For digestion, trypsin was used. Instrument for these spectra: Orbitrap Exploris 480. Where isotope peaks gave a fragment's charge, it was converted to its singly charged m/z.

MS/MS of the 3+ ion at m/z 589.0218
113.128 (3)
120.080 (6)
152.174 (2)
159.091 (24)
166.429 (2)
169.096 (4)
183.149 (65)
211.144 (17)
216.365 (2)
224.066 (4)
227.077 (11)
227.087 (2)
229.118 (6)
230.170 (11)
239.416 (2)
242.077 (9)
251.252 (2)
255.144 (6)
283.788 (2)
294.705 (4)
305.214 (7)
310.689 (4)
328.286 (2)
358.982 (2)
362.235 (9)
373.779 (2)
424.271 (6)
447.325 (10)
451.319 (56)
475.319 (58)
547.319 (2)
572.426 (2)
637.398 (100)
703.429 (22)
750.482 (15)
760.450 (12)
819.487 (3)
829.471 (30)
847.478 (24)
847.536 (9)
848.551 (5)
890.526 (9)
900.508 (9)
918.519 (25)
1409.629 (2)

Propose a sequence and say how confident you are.
[+304.2071]-GIIDGSAPIWK[+304.2071] (prob. 99%)

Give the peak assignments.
[(159.09, "imm. W"), (169.10, "internal AP"), (183.15, "internal PI-28"), (211.14, "internal PI"), (229.12, "internal ID"), (305.21, "cleaved tag"), (310.69, "y(2)-17^2"), (362.24, "b(1)"), (424.27, "y(4)^2"), (447.33, "a(2)"), (451.32, "y(1)"), (475.32, "b(2)"), (637.40, "y(2)"), (703.43, "b(4)"), (750.48, "y(3)"), (760.45, "b(5)"), (819.49, "a(6)"), (829.47, "b(6)-18"), (847.48, "b(6)"), (847.54, "y(4)"), (890.53, "a(7)"), (900.51, "b(7)-18"), (918.52, "b(7)")]

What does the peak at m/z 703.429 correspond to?
m/z 703.429 is assigned as b(4), that is, the first 4 residues (GIID), charge 1+.

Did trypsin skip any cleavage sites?
None were missed.

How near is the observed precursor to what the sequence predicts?
Error in ppm: +0.3 (calculated m/z 589.0216).

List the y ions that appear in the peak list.
y1, y2, y3 and y4.